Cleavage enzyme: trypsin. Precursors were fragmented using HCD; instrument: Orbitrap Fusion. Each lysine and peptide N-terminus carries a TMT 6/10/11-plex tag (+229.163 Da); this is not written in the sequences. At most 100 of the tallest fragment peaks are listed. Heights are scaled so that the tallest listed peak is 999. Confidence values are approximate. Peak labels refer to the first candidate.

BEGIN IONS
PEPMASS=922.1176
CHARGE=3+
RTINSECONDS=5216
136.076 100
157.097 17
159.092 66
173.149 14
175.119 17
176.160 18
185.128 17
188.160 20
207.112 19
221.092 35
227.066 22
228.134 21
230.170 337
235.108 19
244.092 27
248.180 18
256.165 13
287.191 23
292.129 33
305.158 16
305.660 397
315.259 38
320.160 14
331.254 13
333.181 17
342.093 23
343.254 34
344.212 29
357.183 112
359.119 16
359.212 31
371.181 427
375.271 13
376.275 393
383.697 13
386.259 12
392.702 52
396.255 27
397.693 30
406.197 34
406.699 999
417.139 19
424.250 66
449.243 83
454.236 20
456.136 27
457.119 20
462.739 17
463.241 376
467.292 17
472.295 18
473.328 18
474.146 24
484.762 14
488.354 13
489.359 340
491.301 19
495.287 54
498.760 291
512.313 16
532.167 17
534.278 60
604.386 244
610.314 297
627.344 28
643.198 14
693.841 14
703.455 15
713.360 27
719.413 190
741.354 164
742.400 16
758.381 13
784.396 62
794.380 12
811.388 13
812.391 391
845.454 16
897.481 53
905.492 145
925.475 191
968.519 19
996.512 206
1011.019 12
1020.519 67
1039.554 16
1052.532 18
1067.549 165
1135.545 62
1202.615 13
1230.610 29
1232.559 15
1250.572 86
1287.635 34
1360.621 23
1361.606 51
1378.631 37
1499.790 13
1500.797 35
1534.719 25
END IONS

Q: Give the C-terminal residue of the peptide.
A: Lysine, K.

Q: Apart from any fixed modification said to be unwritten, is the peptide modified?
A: No, nothing to report.

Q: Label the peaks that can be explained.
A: y1 at 376.275, y2 at 489.359, y3 at 604.386, y4 at 719.413, y5 at 905.492, y6 at 1020.519, y7 at 1135.545, y8 at 1250.572, y9 at 1378.631, y11 at 1534.719, b1 at 287.191, b2 at 424.250, b3 at 495.287, b4 at 610.314, b4(2+) at 305.660, b5 at 741.354, b5(2+) at 371.181, b6 at 812.391, b6(2+) at 406.699, b7 at 925.475, b7(2+) at 463.241, b8 at 996.512, b8(2+) at 498.760, b9 at 1067.549, b9(2+) at 534.278, b10 at 1230.610, b11 at 1287.635, y8-H2O at 1232.559, y9-H2O at 1360.621, y9-NH3 at 1361.606, b6-H2O at 794.380, b6-H2O(2+) at 397.693, b7-H2O(2+) at 454.236, a2 at 396.255, a3 at 467.292, a5 at 713.360, a6 at 784.396, a7 at 897.481, a8 at 968.519, a9 at 1039.554, a10 at 1202.615, internal GV at 157.097, internal AL at 185.128, internal AY-CO at 207.112, internal YG at 221.092, internal VQ at 228.134, internal AY at 235.108, internal QD at 244.092, internal ALA at 256.165, internal AYG at 292.129, internal YGV at 320.160, internal QDD at 359.119, internal DDW at 417.139, internal QDDD at 474.146, internal DDDW at 532.167, immonium Y at 136.076, immonium W at 159.092, tag ion at 230.170

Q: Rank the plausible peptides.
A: GHADMALAAYGVQDDDWDDIK
How sure: near certain, 99%
Also possible: none found